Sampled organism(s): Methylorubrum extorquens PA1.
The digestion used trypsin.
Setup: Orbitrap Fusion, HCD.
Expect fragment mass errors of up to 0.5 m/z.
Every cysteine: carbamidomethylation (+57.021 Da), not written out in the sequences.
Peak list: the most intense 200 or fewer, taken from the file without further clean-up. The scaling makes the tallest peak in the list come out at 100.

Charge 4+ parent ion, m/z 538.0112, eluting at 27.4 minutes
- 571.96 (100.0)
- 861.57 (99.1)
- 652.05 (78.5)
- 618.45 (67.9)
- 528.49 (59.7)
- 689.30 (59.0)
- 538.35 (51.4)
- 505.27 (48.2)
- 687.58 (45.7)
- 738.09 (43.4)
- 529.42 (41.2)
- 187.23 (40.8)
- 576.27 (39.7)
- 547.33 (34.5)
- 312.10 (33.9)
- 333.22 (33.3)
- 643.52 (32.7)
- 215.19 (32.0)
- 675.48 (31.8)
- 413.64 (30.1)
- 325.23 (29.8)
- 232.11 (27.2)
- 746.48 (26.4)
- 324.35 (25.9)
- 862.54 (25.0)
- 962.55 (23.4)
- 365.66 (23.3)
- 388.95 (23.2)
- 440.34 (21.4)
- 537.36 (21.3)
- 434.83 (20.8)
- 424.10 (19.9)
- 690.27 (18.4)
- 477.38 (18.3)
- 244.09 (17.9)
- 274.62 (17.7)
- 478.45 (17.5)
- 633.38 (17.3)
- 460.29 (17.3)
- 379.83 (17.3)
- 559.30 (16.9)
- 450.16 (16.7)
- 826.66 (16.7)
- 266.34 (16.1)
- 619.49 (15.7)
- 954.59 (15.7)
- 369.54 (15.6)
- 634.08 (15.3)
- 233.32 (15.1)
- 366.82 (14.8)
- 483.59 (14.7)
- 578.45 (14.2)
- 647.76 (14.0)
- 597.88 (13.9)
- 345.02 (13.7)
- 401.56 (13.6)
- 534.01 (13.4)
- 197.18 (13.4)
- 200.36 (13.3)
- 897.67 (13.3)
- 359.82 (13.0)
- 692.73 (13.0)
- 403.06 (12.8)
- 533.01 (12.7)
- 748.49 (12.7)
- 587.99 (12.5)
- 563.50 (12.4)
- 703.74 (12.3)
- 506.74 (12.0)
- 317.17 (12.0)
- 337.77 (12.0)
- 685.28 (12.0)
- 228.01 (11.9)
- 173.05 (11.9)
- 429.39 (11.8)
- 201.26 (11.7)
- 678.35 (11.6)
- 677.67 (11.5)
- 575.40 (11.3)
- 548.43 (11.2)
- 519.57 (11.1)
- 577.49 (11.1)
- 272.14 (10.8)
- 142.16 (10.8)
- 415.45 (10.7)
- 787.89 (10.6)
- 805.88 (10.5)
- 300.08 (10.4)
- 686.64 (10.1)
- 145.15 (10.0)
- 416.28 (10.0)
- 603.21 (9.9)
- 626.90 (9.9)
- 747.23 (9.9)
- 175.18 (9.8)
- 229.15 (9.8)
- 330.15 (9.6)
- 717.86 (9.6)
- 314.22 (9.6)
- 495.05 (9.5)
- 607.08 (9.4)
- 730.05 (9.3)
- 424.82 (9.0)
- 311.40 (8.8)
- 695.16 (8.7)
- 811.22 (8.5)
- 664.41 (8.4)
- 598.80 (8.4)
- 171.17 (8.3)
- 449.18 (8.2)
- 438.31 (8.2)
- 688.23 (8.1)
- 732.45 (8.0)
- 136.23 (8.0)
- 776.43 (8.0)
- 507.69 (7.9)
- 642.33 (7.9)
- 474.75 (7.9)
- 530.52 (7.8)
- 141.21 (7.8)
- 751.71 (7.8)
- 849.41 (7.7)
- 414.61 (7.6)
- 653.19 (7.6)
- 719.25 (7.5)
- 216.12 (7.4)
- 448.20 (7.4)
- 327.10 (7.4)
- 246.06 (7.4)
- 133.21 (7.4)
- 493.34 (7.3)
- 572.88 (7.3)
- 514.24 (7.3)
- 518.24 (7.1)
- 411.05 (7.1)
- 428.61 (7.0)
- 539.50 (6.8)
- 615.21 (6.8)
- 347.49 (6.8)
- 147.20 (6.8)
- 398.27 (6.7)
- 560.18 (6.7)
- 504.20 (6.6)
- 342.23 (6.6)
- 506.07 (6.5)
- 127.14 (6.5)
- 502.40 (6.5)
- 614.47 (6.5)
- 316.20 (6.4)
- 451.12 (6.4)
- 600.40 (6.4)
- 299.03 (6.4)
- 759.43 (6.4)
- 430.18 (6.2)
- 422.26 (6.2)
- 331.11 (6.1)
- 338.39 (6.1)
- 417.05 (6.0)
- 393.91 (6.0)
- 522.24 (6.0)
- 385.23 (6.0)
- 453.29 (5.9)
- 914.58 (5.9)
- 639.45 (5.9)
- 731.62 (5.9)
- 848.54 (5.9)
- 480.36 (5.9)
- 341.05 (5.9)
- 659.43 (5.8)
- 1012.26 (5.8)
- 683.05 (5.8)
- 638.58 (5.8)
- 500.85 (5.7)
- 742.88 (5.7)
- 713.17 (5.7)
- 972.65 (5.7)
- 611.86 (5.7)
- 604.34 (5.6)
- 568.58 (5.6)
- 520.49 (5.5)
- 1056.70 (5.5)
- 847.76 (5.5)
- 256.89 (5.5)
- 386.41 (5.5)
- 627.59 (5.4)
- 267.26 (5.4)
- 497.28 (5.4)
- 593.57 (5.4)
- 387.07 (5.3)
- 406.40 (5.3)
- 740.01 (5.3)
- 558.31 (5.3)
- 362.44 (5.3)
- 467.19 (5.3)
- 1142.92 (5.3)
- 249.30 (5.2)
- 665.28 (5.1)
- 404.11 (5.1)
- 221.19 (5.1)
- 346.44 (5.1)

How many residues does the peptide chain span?
It has 22 residues.

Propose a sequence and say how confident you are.
GPNHAVVTACSTGAHAIGDASR (confidence 99%)

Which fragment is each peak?
175.18 [y1] | 333.22 [y3] | 448.20 [y4] | 505.27 [y5] | 618.45 [y6] | 689.30 [y7] | 897.67 [y9] | 954.59 [y10] | 528.49 [y11 2+] | 571.96 [y12 2+] | 652.05 [y13 2+] | 687.58 [y14 2+] | 738.09 [y15 2+] | 477.38 [b5] | 576.27 [b6] | 675.48 [b7] | 776.43 [b8] | 626.90 [b13 2+] | 127.14 [a2] | 619.49 [y6 isotope] | 690.27 [y7 isotope]

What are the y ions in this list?
y1, y3, y4, y5, y6, y7, y9, y10, y11, y12, y13, y14 and y15.

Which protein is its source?
3-oxoacyl-[acyl-carrier-protein] synthase 2 (fabF, A0AAX3WIU5), residues 161 to 182 (other genes whose proteins hold it: 1).

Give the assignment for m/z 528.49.
The signal at m/z 528.49 is annotated y11 2+: the last 11 residues (TGAHAIGDASR), charge 2+.

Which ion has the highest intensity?
The peak at m/z 571.96 is assigned to y12 2+, which represents the last 12 residues (STGAHAIGDASR), charge 2+.